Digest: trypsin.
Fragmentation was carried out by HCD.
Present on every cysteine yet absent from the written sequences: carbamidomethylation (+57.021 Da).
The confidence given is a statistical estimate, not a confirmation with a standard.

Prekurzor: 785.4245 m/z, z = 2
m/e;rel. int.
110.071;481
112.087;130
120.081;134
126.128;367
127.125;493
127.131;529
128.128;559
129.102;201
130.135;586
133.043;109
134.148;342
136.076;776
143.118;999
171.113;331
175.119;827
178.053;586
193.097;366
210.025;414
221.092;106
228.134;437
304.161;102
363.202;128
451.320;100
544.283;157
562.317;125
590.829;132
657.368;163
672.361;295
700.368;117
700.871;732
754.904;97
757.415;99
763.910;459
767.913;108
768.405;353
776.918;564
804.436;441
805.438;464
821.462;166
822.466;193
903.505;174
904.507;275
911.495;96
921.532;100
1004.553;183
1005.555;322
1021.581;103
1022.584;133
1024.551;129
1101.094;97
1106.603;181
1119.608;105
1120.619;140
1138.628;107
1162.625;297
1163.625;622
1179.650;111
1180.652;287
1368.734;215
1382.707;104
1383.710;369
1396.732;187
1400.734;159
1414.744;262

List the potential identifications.
GIGYGTTVFITRER
Confidence: very strong, 99%

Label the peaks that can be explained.
175.119 -> y1; 304.161 -> y2; 821.462 -> y6; 1021.581 -> y8; 1179.650 -> y10; 700.368 -> y12 2+; 171.113 -> b2; 228.134 -> b3; 544.283 -> y4-NH3; 657.368 -> y5-NH3; 804.436 -> y6-NH3; 903.505 -> y7-NH3; 1004.553 -> y8-NH3; 1162.625 -> y10-NH3; 1382.707 -> y12-NH3; 143.118 -> a2; 112.087 -> immonium R-NH3; 120.081 -> immonium F; 136.076 -> immonium Y

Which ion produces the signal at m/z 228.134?
That's b3 at m/z 228.134, in other words the first 3 residues (GIG), charge 1+.

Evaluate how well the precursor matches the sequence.
Compared with the calculated m/z (785.4228), the error amounts to +2.1 ppm.

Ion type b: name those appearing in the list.
b2 and b3.

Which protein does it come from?
Meprin A subunit beta (Mep1b, Q61847, Mus musculus), residues 555 to 568.